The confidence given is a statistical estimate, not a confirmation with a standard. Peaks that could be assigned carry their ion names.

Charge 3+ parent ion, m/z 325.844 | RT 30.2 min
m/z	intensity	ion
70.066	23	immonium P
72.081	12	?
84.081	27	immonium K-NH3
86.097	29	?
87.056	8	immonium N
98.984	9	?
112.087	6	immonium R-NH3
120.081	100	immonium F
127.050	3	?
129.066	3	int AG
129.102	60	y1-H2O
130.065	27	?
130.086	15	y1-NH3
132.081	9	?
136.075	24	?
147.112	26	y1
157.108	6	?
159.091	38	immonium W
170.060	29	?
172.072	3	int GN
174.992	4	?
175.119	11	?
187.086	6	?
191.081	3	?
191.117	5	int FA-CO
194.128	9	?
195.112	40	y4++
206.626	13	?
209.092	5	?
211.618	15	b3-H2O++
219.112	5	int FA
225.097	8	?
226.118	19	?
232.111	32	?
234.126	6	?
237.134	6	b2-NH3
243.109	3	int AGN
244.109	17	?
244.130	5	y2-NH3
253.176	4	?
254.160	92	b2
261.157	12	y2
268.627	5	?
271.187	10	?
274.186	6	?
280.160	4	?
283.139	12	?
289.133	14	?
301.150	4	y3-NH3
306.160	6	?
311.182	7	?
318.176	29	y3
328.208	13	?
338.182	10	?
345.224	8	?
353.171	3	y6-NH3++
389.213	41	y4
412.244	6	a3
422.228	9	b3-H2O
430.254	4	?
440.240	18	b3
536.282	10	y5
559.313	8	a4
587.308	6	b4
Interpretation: RPWFAGNK (confidence 99%)
Modifications: none | Formula: C46H66N14O10 | Calculated mass: 974.5086 Da | Explained intensity: 62% | Bonds covered: 6 of 7 | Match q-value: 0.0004 | Observed mass: 974.510 Da | Stretches of unproven order: R1-P2

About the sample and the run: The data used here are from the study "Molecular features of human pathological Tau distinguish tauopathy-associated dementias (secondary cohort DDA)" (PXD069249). The sample material stems from Homo sapiens. Recorded for this sample: material: brain tissue, Brodmann area 39; extract: sarkosyl-insoluble fraction; clinical group: corticobasal degeneration. Digestion enzyme: trypsin. Instrument: Q Exactive HF (fragmentation by HCD).